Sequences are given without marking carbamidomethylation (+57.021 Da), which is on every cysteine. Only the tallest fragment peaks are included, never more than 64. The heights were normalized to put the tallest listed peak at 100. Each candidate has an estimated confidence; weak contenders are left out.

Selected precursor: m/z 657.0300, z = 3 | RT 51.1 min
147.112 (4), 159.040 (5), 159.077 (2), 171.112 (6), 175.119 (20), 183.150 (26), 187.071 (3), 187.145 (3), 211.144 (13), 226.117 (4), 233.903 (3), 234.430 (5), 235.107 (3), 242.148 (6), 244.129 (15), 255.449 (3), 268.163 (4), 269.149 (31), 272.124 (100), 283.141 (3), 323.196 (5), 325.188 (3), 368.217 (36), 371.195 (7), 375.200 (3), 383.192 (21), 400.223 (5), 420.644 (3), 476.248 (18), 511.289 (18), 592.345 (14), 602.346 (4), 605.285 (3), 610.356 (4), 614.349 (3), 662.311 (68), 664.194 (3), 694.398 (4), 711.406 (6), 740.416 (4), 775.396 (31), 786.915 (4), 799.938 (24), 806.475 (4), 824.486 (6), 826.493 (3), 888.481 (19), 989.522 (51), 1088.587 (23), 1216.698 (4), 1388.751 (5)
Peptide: [+43.0058]-DLVPLGDKVTILGETAER - probable
Monoisotopic mass: 1968.0528 Da
Cleavages seen: 14 of 17
Ions assigned:
| m/z | ion |
|---|---|
| 175.119 | y1 +R |
| 375.200 | y3 +AE |
| 476.248 | y4 +T |
| 605.285 | y5 +E |
| 662.311 | y6 +G |
| 775.396 | y7 +L |
| 888.481 | y8 +I |
| 989.522 | y9 +T |
| 1088.587 | y10 +V |
| 1216.698 | y11 +K |
| 1388.751 | y13 +GD |
| 799.938 | y15²⁺ +PL |
| 159.040 | b1 +[+43.0058]-D |
| 272.124 | b2 +L |
| 371.195 | b3 +V |
| 244.129 | a2 |
| 159.077 | internal GE-CO |
| 171.112 | internal LG |
| 183.150 | internal PL-CO |
| 187.071 | internal GE |
| 211.144 | internal PL |
| 268.163 | internal PLG |
| 383.192 | internal PLGD |
| 400.223 | internal GDKV |
| 511.289 | internal PLGDK |
| 610.356 | internal PLGDKV |

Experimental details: Sample source (organism): Homo sapiens. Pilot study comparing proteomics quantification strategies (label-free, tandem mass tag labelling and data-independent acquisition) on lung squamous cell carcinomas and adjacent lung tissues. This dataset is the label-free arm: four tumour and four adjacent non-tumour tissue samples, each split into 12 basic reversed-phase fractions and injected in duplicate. Experimental condition: material: lung tissue; clinical group: adjacent non-tumor lung; method: label-free LC-MS/MS, Q Exactive, basic reversed-phase fractionation; fraction: bRPLC fraction 08. The proteins underwent trypsin digestion. Fragmentation type: HCD.